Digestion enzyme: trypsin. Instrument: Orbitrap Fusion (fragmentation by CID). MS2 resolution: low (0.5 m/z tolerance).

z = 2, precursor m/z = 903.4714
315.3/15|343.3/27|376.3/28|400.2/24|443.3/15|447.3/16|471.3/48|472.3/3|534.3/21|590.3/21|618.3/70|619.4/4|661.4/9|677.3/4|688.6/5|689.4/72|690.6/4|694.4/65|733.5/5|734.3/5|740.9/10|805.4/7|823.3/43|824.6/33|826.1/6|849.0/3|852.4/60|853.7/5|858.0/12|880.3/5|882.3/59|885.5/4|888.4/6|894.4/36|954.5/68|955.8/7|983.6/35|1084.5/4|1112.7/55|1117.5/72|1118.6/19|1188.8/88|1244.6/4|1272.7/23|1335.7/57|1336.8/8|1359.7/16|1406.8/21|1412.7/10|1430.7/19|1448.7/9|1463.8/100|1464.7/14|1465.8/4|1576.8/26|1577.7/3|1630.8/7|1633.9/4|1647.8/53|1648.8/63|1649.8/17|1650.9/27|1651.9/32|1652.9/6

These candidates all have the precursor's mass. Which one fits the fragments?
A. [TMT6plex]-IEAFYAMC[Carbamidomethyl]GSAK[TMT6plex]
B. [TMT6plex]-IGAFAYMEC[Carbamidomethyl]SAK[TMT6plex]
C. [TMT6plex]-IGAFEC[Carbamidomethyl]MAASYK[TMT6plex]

The answer is [TMT6plex]-IGAFAYMEC[Carbamidomethyl]SAK[TMT6plex], option B. Matches (b and y ions) = 12 for A, 22 for B and 10 for C.

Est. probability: 99%
Annotated peaks: y1 = 376.3, y2 = 447.3, y3 = 534.3, y4 = 694.4, y5 = 823.3, y6 = 954.5, y7 = 1117.5, y8 = 1188.8, y9 = 1335.7, y10 = 1406.8, y11 = 1463.8, b1 = 343.3, b2 = 400.2, b3 = 471.3, b4 = 618.3, b5 = 689.4, b6 = 852.4, b7 = 983.6, b8 = 1112.7, b9 = 1272.7, b10 = 1359.7, b11 = 1430.7, y4-NH3 = 677.3, y5-H2O = 805.4, b11-H2O = 1412.7, a1 = 315.3, a3 = 443.3, a4 = 590.3, a5 = 661.4, a8 = 1084.5, a9 = 1244.6, prec-H2O 2+ = 894.4, b3 isotope = 472.3, b4 isotope = 619.4, b5 isotope = 690.6, y7 isotope = 1118.6, y9 isotope = 1336.8, y11 isotope = 1464.7